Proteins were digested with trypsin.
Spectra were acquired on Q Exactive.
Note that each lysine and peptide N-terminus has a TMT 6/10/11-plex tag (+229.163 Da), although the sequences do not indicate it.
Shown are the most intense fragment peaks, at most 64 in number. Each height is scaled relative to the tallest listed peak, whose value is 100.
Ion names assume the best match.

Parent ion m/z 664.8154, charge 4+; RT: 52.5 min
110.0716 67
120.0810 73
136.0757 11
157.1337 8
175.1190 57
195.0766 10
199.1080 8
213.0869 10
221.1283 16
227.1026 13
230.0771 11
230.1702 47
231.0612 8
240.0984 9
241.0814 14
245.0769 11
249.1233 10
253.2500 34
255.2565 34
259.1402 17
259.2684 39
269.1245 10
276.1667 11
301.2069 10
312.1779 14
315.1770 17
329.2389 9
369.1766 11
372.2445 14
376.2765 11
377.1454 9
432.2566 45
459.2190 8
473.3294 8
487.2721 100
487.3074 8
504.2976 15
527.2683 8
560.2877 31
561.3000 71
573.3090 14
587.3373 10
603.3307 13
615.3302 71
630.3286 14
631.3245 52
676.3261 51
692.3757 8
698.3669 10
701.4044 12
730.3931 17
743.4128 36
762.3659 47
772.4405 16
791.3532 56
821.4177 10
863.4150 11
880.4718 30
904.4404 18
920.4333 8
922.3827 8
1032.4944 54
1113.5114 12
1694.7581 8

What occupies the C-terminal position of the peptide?
Arginine, i.e. R.

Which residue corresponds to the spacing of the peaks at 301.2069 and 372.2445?
The separation is 71.0376, consistent with alanine (A) at residue mass 71.0371.

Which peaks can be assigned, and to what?
120.08 imm(F), 175.12 y1, 221.13 internal-TF-CO, 230.08 internal-ND, 230.17 tag ion, 231.06 internal-DD, 245.08 internal-DE, 249.12 internal-TF, 259.14 y2-NH3, 276.17 y2, 301.21 b1, 372.24 b2, 377.15 internal-FND, 432.26 y4, 487.27 b3, 561.30 y5, 587.34 a4, 615.33 b4, 676.33 y6, 698.37 b5-CH4SO, 762.37 b5, 791.35 y7, 863.42 b6, 904.44 y8, 920.43 b7, 1032.49 y10

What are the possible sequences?
  AADQM[+15.9949]TGQTFNDVGALDDEGVTR	0.99
Another precursor seems to contribute: SENAVQANMELEFQR, 3+, precursor 665.67. Ions: 560.29 b3, 631.32 b4, 692.38 y5, 730.39 b5, 821.42 y6